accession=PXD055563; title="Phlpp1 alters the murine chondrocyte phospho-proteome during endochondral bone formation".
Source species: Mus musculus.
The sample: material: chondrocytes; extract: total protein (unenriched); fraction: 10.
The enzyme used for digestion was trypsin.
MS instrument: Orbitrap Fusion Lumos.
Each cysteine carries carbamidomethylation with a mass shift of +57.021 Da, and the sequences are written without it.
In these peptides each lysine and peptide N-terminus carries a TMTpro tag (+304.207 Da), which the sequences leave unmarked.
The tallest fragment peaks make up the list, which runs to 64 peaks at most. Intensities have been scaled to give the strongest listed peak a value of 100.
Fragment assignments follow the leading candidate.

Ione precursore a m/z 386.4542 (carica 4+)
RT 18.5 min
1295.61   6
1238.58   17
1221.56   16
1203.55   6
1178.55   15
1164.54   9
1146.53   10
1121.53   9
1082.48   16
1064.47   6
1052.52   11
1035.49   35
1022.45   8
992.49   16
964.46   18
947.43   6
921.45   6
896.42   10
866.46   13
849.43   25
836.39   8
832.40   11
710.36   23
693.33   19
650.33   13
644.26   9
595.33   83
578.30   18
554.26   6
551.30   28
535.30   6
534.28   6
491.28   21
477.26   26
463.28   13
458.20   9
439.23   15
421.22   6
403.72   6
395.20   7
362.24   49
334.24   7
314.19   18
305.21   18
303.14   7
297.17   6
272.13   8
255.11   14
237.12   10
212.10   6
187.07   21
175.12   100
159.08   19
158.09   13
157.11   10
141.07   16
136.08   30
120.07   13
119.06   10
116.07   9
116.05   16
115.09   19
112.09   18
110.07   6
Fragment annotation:
mz,ion
175.12,y(1)
595.33,y(4)
710.36,y(5)
866.46,y(6)
1052.52,y(8)
362.24,b(1)
491.28,b(2)
157.11,y(1)-H2O
158.09,y(1)-NH3
314.19,y(2)-NH3
477.26,y(3)-NH3
578.30,y(4)-NH3
693.33,y(5)-NH3
849.43,y(6)-NH3
964.46,y(7)-NH3
1035.49,y(8)-NH3
1164.54,y(9)-NH3
334.24,a(1)
463.28,a(2)
159.08,internal AD-CO
187.07,internal AD
272.13,internal DR
421.22,internal TYR
458.20,internal ADRD
112.09,imm. R-NH3
136.08,imm. Y
305.21,whole tag
Putative peptide: GEADRDTYRR [near certain, 99%]
Molecular formula: C57[13C]7H104N20[15N]2O22
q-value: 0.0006
Observed mass: 1541.788 Da
Order not shown by the fragments: A3-D4, T7-R9